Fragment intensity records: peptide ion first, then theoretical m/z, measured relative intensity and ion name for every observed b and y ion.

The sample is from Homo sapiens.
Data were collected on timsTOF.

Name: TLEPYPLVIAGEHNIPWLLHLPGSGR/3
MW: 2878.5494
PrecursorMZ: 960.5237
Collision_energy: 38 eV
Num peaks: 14
344.182 49 b3
441.234 32 b4
473.247 31 y5
604.298 14 b5
616.849 100 y11^2
701.350 39 b6
723.390 26 y7
814.435 58 b7
891.974 46 y16^2
913.503 38 b8
927.492 42 y17^2
1232.690 26 y11
1268.695 62 y23^2
1333.216 32 y24^2

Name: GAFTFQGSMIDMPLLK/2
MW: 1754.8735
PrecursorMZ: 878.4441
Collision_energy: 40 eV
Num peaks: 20
373.281 25 y3
377.182 23 b4
470.334 50 y4
524.250 45 b5
601.374 29 y5
652.309 70 b6
709.330 61 b7
716.401 31 y6
796.362 18 b8
829.485 23 y7
927.403 32 b9
960.526 25 y8
1040.487 20 b10
1047.558 43 y9
1104.579 100 y10
1155.514 37 b11
1232.638 17 y11
1379.706 23 y12
1480.754 25 y13
1609.775 17 b15

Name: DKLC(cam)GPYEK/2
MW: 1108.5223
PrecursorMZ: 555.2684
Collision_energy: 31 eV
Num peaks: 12
276.155 27 y2
357.213 39 b3
517.244 11 b4
536.271 15 y4
574.265 12 b5
593.293 34 y5
671.318 12 b6
753.324 72 y6
834.381 33 b7
866.408 100 y7
963.424 11 b8
994.503 8 y8

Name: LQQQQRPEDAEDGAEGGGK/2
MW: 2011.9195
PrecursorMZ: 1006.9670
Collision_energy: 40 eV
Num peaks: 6
575.278 93 y7
690.305 60 y8
782.427 44 b6
890.385 58 y10
1005.412 75 y11
1123.549 100 b9